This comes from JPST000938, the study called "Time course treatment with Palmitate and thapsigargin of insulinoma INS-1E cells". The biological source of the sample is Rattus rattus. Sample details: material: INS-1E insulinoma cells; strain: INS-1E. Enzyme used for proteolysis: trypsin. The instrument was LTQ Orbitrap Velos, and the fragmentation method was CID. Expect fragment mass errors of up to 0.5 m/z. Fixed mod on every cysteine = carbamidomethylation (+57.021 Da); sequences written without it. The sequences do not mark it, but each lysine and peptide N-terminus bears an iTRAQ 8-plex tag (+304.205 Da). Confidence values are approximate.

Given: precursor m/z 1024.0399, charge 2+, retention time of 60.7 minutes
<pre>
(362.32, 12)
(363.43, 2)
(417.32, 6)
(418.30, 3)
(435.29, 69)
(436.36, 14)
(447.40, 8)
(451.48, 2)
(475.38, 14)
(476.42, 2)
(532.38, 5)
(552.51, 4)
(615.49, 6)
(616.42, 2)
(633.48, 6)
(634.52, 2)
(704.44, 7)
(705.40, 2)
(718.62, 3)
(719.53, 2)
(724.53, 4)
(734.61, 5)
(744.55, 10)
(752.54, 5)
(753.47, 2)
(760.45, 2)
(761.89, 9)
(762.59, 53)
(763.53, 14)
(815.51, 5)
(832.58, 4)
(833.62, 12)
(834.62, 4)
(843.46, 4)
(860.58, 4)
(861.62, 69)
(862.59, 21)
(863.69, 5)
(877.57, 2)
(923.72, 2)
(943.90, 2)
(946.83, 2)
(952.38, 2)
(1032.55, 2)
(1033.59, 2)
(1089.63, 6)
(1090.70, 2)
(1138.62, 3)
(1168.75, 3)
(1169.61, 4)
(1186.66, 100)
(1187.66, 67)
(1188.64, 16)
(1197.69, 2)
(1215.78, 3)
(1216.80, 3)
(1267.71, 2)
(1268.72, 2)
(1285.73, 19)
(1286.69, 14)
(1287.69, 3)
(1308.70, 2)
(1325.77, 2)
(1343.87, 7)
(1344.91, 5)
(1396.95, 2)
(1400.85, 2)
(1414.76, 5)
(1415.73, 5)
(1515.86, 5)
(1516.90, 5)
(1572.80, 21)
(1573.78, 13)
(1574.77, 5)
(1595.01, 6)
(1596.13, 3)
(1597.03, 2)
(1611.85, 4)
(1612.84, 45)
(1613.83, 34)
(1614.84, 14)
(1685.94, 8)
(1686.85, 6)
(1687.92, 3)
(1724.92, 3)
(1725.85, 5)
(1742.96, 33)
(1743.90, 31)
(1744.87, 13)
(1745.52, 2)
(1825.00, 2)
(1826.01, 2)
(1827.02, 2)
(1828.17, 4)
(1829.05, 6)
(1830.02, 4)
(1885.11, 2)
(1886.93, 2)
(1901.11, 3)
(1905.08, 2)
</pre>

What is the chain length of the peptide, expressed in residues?
The peptide has 17 residues.

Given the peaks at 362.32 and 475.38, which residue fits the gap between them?
A gap of 113.06 fits leucine or isoleucine (L/I), residue mass 113.08.

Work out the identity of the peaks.
435.29 -> y3+, 704.44 -> y6+, 832.58 -> y7+, 1032.55 -> y9+, 1089.63 -> y10+, 1186.66 -> y11+, 1285.73 -> y12+, 1414.76 -> y13+, 1515.86 -> y14+, 1572.80 -> y15+, 1685.94 -> y16+, 362.32 -> b1+, 475.38 -> b2+, 532.38 -> b3+, 633.48 -> b4+, 762.59 -> b5+, 861.62 -> b6+, 1215.78 -> b10+, 1343.87 -> b11+, 1400.85 -> b12+, 1612.84 -> b14+, 417.32 -> y3-H2O+, 815.51 -> y7-NH3+, 1169.61 -> y11-NH3+, 1267.71 -> y12-H2O+, 1268.72 -> y12-NH3+, 615.49 -> b4-H2O+, 744.55 -> b5-H2O+, 1197.69 -> b10-H2O+, 1325.77 -> b11-H2O+, 1595.01 -> b14-H2O+, 447.40 -> a2+, 734.61 -> a5+, 833.62 -> a6+, 363.43 -> b1+ M+1, 436.36 -> y3+ M+1, 476.42 -> b2+ M+1, 634.52 -> b4+ M+1, 705.40 -> y6+ M+1, 763.53 -> b5+ M+1, 862.59 -> b6+ M+1, 1090.70 -> y10+ M+1, 1187.66 -> y11+ M+1, 1286.69 -> y12+ M+1, 1344.91 -> b11+ M+1, 1415.73 -> y13+ M+1, 1516.90 -> y14+ M+1, 1573.78 -> y15+ M+1, 1596.13 -> b14-H2O+ M+1, 1613.83 -> b14+ M+1, 1686.85 -> y16+ M+1

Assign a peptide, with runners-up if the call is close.
- GLGTEVPGSLQGPDPYR | 99%

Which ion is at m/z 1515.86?
The ion y14+ gives the peak at m/z 1515.86; it corresponds to the last 14 residues (TEVPGSLQGPDPYR), charge 1+.

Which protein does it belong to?
Transmembrane protein 205 (Tmem205, A6JNV8, Rattus norvegicus), residues 125 to 141 (other genes whose proteins hold it: 1).